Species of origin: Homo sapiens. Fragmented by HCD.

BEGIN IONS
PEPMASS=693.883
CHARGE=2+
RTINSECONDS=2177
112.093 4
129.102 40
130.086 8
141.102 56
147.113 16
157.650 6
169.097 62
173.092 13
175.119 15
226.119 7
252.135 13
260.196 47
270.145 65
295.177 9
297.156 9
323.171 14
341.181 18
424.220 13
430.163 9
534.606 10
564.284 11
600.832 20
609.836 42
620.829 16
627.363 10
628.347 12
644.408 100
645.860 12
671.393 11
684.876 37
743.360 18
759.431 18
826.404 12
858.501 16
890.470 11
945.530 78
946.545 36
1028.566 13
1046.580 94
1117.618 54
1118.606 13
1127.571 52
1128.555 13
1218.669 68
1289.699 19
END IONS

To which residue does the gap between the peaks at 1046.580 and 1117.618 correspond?
The gap is 71.038, which matches alanine (A), residue mass 71.037.

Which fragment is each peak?
147.113 is y(1) | 260.196 is y(2) | 644.408 is y(5) | 759.431 is y(6) | 858.501 is y(7) | 945.530 is y(8) | 1046.580 is y(9) | 1117.618 is y(10) | 1218.669 is y(11) | 609.836 is y(11)²⁺ | 1289.699 is y(12) | 169.097 is b(2) | 270.145 is b(3) | 341.181 is b(4) | 743.360 is b(8) | 1127.571 is b(11) | 564.284 is b(11)²⁺ | 620.829 is b(12)²⁺ | 129.102 is y(1)-H2O | 130.086 is y(1)-NH3 | 1028.566 is y(9)-H2O | 600.832 is y(11)-H2O²⁺ | 252.135 is b(3)-H2O | 323.171 is b(4)-H2O | 424.220 is b(5)-H2O | 141.102 is a(2) | 684.876 is prec-H2O²⁺ | 173.092 is int. AT

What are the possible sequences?
PATATSVDLRDIK 99%

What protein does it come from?
T-complex protein 1 subunit delta (CCT4, P50991), residues 197 to 209.

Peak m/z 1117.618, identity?
The ion y(10) accounts for m/z 1117.618: the last 10 residues (ATSVDLRDIK), charge 1+.

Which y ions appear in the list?
y1, y2, y5, y6, y7, y8, y9, y10, y11 and y12.

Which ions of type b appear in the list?
b2, b3, b4, b8, b11 and b12.